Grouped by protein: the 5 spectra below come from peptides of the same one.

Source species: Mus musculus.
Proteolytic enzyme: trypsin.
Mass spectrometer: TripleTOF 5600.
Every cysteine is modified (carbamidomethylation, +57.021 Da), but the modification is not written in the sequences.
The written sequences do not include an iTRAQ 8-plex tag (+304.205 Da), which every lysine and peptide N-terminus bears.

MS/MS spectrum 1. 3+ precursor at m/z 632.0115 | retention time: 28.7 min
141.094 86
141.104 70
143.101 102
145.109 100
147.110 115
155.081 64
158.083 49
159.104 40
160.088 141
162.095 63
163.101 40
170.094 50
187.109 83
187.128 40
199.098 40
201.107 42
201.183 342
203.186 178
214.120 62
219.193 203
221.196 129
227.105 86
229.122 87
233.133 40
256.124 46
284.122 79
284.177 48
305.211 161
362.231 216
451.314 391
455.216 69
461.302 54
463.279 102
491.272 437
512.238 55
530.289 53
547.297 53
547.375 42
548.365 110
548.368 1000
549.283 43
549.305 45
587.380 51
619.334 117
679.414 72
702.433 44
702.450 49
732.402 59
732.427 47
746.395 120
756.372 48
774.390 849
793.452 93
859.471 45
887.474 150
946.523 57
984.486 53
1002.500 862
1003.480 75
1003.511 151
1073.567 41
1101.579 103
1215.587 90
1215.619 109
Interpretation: GEGPELDVNMPK, 0.99
Annotated peaks:
155.081  int(GP)
284.122  int(EGP)
305.211  cleaved tag
362.231  b1
451.314  y1
463.279  a2
491.272  b2
530.289  b3-18
548.368  y2
679.414  y3
746.395  a5
756.372  b5-18
774.390  b5
793.452  y4
887.474  b6
984.486  b7-18
1002.500  b7
1003.511  b7+i
1073.567  a8
1101.579  b8
1215.619  b9

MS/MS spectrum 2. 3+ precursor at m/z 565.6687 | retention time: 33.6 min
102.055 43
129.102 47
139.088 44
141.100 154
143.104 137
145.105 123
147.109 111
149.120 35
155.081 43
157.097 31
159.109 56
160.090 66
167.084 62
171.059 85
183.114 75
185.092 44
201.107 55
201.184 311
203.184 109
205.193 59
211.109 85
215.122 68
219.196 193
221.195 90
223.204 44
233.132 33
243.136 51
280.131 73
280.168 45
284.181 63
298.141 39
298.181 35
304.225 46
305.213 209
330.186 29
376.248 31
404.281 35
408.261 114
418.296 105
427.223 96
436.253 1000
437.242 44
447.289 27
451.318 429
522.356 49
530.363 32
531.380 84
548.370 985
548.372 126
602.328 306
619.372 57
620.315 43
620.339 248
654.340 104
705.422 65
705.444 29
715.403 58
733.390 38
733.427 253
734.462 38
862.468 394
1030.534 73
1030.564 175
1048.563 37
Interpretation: MPSLEVSVPK, 0.99
Annotated peaks:
102.055  imm(E)
157.097  int(PS-28)
185.092  int(PS)
243.136  int(LE)
305.213  cleaved tag
408.261  a1
436.253  b1
451.318  y1
530.363  y2-18
548.370  y2
602.328  b3-18
620.339  b3
705.422  a4
733.427  b4
862.468  b5
1048.563  b7

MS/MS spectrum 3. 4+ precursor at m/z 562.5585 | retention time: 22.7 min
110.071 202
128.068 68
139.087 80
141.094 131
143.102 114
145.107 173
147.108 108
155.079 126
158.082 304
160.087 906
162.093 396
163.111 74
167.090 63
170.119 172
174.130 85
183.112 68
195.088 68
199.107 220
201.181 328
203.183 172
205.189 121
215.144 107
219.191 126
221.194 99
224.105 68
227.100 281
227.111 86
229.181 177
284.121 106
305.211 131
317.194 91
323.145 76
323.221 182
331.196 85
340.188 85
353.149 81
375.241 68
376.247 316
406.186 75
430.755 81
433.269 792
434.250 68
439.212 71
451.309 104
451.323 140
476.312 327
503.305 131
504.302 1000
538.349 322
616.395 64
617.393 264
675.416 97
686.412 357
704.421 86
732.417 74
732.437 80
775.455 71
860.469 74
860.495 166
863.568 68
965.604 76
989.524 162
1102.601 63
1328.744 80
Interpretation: AGAISASGPELEGAGHSK, 0.99
Annotated peaks:
110.071  imm(H)
155.079  int(GP)
167.090  int(GH-28)
195.088  int(GH)
199.107  int(PE-28)
227.100  int(PE)
284.121  int(GPE)
305.211  cleaved tag
323.145  int(GAGH)
340.188  int(PEL)
376.247  b1
430.755  y6(2+)
433.269  b2
451.323  y1
476.312  a3
504.302  b3
538.349  y2
617.393  b4
675.416  y3
686.412  b5-18
704.421  b5
732.437  y4
775.455  b6
860.495  y6
989.524  y7
1102.601  y8

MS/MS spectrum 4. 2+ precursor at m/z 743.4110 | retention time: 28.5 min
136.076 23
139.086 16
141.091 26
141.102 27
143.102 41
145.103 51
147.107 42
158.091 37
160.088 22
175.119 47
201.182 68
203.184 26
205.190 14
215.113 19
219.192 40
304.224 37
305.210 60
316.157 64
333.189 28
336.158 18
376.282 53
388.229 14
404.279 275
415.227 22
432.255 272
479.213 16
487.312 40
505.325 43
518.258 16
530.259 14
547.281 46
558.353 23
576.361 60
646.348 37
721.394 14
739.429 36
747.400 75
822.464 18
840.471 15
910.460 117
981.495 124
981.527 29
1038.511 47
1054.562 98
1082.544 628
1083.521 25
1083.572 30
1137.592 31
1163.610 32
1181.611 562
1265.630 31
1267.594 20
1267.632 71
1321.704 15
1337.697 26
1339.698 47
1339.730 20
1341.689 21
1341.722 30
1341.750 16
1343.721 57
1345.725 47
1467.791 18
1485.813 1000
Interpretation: VTAYTVDVTGR, 0.99
Annotated peaks:
136.076  imm(Y)
158.091  y1-17
175.119  y1
215.113  y2-17
305.210  cleaved tag
316.157  y3-17
333.189  y3
376.282  a1
404.279  b1
415.227  y4-17
432.255  y4
479.213  int(YTVD)
487.312  b2-18
505.325  b2
530.259  y5-17
547.281  y5
558.353  b3-18
576.361  b3
646.348  y6
739.429  b4
747.400  y7
822.464  b5-18
840.471  b5
910.460  y8
981.495  y9
1054.562  b7
1082.544  y10
1485.813  parent

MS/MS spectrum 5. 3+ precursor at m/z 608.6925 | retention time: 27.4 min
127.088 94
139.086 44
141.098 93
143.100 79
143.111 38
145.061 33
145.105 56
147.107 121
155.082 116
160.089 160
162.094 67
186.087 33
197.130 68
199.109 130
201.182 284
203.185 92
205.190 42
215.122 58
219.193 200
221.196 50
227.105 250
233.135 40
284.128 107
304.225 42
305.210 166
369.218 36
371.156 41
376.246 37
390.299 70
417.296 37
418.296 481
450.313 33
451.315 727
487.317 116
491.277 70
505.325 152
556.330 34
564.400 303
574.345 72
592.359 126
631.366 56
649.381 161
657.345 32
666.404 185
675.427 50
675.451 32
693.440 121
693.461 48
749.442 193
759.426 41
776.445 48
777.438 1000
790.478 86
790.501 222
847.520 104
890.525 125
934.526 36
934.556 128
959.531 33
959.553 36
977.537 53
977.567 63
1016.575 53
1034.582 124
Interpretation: LSSGQISGPEIK, 0.99
Annotated peaks:
127.088  int(GP-28)
145.061  int(SG)
155.082  int(GP)
186.087  int(GQ)
199.109  int(PE-28)
227.105  int(PE)
305.210  cleaved tag
371.156  int(SGPE)
390.299  a1
418.296  b1
451.315  y1
487.317  b2-18
505.325  b2
564.400  y2
574.345  b3-18
592.359  b3
631.366  b4-18
649.381  b4
675.427  y3-18
693.440  y3
749.442  a5
759.426  b5-18
777.438  b5
790.501  y4
847.520  y5
890.525  b6
934.556  y6
959.553  b7-18
977.567  b7
1016.575  b8-18
1034.582  b8

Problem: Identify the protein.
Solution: AHNAK nucleoprotein (Ahnak, E9Q616).